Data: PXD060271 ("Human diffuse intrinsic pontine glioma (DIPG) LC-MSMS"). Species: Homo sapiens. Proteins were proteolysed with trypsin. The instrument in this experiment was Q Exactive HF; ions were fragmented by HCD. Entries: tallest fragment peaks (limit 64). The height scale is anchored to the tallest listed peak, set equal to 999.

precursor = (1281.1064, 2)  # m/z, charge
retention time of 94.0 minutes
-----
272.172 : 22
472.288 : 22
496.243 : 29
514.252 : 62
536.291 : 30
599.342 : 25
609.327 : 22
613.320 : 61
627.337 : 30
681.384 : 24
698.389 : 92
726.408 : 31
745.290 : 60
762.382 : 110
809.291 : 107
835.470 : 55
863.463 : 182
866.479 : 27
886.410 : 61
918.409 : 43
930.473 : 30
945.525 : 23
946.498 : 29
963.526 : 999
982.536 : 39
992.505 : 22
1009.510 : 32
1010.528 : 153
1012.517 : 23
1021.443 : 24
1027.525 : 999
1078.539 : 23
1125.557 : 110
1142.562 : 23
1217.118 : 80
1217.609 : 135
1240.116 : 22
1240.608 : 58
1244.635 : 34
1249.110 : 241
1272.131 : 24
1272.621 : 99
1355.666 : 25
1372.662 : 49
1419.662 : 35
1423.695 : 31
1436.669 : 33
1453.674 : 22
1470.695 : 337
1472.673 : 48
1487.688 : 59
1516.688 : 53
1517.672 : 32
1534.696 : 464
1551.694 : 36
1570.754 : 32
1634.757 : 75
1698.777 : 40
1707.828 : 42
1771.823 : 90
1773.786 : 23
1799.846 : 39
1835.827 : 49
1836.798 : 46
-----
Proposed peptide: LGIDDLVHFDFM(+15.99)DPPAPETLM(+15.99)R (99%)
Formula: C114H173N27O36S2 | Calculated monoisotopic mass: 2560.1978 Da | Precursor mass error: +0.2 ppm | Explained intensity: 83% | Backbone bonds with an ion: 12 of 21 | Species: Homo sapiens
Labelled peaks:
536.291	y4
762.382	y6
930.473	y8
1027.525	y9
1142.562	y10
1436.669	y12
1551.694	y13
1698.777	y14
1835.827	y15
918.409	y15++
514.252	b5
627.337	b6
726.408	b7
863.463	b8
1010.528	b9
1125.557	b10
1272.621	b11
1419.662	b12
1534.696	b13
1799.846	b16
472.288	y4-CH4SO
698.389	y6-CH4SO
866.479	y8-CH4SO
963.526	y9-CH4SO
1009.510	y9-H2O
1372.662	y12-CH4SO
1487.688	y13-CH4SO
1634.757	y14-CH4SO
1771.823	y15-CH4SO
886.410	y15-CH4SO++
496.243	b5-H2O
609.327	b6-H2O
992.505	b9-H2O
1355.666	b12-CH4SO
1470.695	b13-CH4SO
1516.688	b13-H2O
599.342	a6
835.470	a8
982.536	a9
1244.635	a11
1249.110	parent-CH4SO++